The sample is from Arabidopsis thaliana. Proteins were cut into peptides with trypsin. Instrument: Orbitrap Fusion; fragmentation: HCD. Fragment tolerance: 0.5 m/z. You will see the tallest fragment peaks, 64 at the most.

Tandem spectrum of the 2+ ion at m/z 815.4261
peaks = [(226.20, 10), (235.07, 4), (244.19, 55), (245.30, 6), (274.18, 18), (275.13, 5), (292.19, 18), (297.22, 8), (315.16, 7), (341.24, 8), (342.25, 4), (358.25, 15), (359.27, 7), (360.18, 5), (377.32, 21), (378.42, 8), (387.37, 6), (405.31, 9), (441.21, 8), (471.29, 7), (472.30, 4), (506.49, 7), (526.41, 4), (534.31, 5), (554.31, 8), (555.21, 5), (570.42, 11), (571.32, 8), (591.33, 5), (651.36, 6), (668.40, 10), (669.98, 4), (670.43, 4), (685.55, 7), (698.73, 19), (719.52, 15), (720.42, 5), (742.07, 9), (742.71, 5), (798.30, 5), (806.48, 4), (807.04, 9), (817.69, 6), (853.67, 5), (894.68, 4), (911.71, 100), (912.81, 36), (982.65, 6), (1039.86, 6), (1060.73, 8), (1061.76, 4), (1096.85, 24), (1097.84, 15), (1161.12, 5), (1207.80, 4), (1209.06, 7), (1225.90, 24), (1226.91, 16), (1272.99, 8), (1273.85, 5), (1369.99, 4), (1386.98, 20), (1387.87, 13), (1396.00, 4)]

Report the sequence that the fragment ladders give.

The precursor has m/z 815.4261 and charge 2+, which gives a neutral mass of 1628.838 Da.

Start at 19.018 (water plus a proton) and follow the y series from the C-terminus:
y2 244.19: +225.17 = a gap consistent with K/Q + P
y3 358.25: +114.06 = N
y4 471.29: +113.04 = L/I
y5 570.42: +99.13 = V
y6 685.55: +115.13 = D
y8 911.71: +226.16 = a gap consistent with E + P, or L/I + L/I
y9 1039.86: +128.15 = K/Q
y10 1096.85: +56.99 = G
y11 1225.90: +129.05 = E
y13 1396.00: +170.10 = a gap consistent with A + V, or G + L/I
Between the last y ion and the whole peptide (MH+): 233.84 = an unresolved gap

The b-ion series, read from the N-terminus, with a start of 1.007 (one proton):
b? 235.07: +234.06 = an unresolved gap
b? 292.19: +57.12 = G
b? 405.31: +113.12 = L/I
b? 534.31: +129.00 = E
b? 591.33: +57.02 = G
b? 719.52: +128.19 = K/Q
b? 1060.73: +341.21 = an unresolved gap
b? 1386.98: +326.25 = perhaps Y + Y
From the last b ion to the whole peptide (MH+ - H2O): 224.85 = a gap consistent with K/Q + P

The steps fix <gap 234.06>GLEG(K/Q)<gap 226.16>DVLN<gap 225.17>, where a mass stands for residues that they leave open. L = Leu or Ile.

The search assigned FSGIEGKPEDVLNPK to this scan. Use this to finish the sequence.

The gap of 234.06 is FS, calculated 234.100.
The gap of 226.16 is PE, calculated 226.095.
The gap of 225.17 is PK, calculated 225.148.
Calculated mass 1628.841 Da; observed 1628.838 Da.

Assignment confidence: confident, 99%
Marked peaks: 244.19: y2, 358.25: y3, 471.29: y4, 570.42: y5, 685.55: y6, 911.71: y8, 1039.86: y9, 1096.85: y10, 1225.90: y11, 669.98: y12++, 1396.00: y13, 698.73: y13++, 742.07: y14++, 235.07: b2, 292.19: b3, 405.31: b4, 534.31: b5, 591.33: b6, 719.52: b7, 1060.73: b10, 1386.98: b13, 226.20: y2-H2O, 341.24: y3-NH3, 668.40: y6-NH3, 894.68: y8-NH3, 1207.80: y11-H2O, 274.18: b3-H2O, 387.37: b4-H2O, 377.32: a4, 506.49: a5, 720.42: b7 isotope, 912.81: y8 isotope, 1061.76: b10 isotope, 1097.84: y10 isotope, 1226.91: y11 isotope, 1387.87: b13 isotope